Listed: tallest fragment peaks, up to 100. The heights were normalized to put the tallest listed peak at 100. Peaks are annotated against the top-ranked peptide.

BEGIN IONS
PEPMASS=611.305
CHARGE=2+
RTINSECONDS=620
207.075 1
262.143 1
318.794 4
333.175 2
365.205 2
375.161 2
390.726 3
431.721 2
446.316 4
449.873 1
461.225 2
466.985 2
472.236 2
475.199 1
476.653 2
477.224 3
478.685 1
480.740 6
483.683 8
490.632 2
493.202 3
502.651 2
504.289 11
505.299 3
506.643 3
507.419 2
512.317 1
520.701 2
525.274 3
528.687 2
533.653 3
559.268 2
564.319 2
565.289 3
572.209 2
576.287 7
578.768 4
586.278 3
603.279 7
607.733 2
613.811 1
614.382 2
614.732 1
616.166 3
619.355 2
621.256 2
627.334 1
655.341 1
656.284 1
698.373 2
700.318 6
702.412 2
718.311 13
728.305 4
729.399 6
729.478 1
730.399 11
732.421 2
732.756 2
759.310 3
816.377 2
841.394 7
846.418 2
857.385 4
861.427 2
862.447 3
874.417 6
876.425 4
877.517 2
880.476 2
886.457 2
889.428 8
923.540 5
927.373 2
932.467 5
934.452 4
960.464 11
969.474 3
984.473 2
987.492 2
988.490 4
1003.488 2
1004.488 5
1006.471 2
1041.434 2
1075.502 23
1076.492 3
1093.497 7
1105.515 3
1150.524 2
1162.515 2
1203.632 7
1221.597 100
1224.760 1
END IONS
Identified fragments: 262.143: y2 | 333.175: y3 | 493.202: y4 | 621.256: y5 | 718.311: y6 | 874.417: y7 | 987.492: y8 | 504.289: b4 | 729.399: b6 | 365.205: b6++ | 889.428: b7 | 960.464: b8 | 480.740: b8++ | 1075.502: b9 | 475.199: y4-H2O | 700.318: y6-H2O | 857.385: y7-NH3 | 969.474: y8-H2O | 932.467: a8 | 1221.597: precursor | 572.209: int PQC[Carbamidomethyl]AD
Best match: AYLRPQC[Carbamidomethyl]ADK
Match confidence: 99%
Mods: carbamidomethylation on C7; Formula: C52H84N16O16S; Monoisotopic mass: 1220.5972 Da; Matched intensity: 51%; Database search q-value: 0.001; Protein match: Fibroin 2B (A0A8K1SRF9); Precursor neutral mass: 1220.595 Da; Order not fixed by the main ion series: A1-Y2

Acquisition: The specimen is from Zeuxo ezoensis. The peptides result from digestion with trypsin. The data come from timsTOF Pro.